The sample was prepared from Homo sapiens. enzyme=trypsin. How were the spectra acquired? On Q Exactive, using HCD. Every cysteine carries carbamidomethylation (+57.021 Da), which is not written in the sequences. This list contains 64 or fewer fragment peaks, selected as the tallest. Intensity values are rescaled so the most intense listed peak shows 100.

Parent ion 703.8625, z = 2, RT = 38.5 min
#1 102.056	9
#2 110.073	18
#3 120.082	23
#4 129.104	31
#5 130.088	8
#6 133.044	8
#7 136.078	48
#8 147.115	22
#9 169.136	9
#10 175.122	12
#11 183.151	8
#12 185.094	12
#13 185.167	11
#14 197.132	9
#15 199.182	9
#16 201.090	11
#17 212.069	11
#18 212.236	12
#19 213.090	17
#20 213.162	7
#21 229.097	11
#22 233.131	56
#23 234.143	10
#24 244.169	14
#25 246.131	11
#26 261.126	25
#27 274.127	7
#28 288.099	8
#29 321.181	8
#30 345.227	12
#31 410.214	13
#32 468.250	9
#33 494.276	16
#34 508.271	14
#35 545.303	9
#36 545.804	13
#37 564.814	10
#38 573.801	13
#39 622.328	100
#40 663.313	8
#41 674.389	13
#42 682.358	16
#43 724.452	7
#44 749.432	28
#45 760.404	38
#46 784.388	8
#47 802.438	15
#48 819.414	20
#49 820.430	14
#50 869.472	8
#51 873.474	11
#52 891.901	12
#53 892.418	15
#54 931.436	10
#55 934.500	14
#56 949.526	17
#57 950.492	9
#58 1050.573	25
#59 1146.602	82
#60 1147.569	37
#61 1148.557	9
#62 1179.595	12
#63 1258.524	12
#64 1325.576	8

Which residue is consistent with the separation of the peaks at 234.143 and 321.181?
A gap of 87.038 fits serine (S), residue mass 87.032.

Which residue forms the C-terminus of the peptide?
That is lysine (K).

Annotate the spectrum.
622.33 [y12(2+)]; 1146.60 [y11]; 233.13 [a2]; 136.08 [imm. Y]; 129.10 [y1-18]; 749.43 [y7]; 261.13 [b2]; 120.08 [imm. F]; 147.12 [y1]; 213.09 [internal PD]; 934.50 [y9]; 573.80 [y11(2+)]; 185.09 [internal PD-28]; 234.14 [y2]; 468.25 [y4]; 321.18 [y3]; 130.09 [y1-17]

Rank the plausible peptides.
  YPPDNAPLAFSSK 99%

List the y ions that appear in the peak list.
y1, y2, y3, y4, y7, y9, y11 and y12.

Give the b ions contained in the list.
b2.

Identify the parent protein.
Isoform 2 of Splicing regulatory glutamine/lysine-rich protein 1 (SREK1, Q8WXA9-2), residues 51 to 63.